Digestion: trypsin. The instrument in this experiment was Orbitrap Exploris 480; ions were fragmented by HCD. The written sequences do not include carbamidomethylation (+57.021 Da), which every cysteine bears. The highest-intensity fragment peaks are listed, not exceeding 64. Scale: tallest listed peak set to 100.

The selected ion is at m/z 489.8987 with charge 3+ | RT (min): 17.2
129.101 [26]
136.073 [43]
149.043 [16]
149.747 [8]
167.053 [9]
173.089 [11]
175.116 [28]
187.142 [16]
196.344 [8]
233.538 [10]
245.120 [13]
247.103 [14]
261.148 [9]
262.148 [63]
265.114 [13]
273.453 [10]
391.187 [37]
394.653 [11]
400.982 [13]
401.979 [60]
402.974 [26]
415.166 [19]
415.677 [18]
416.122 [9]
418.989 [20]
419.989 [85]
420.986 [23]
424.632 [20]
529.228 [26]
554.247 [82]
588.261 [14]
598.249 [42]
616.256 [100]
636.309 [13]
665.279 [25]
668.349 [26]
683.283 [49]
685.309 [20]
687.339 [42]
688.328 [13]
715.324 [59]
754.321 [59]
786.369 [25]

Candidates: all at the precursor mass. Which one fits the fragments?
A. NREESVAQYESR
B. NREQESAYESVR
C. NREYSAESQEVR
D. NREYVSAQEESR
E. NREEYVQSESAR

Candidate A. Number of matched b and y ions: 8 for A, 2 for B, 1 for C, 3 for D and 2 for E.

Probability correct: 0.99
Peak labels: y1 at 175.116, y2 at 262.148, y3 at 391.187, y4 at 554.247, b4 at 529.228, b4^2 at 265.114, b5 at 616.256, b6 at 715.324, b7 at 786.369, y2-17 at 245.120, y5-17 at 665.279, b5-18 at 598.249, a5 at 588.261, immonium Y at 136.073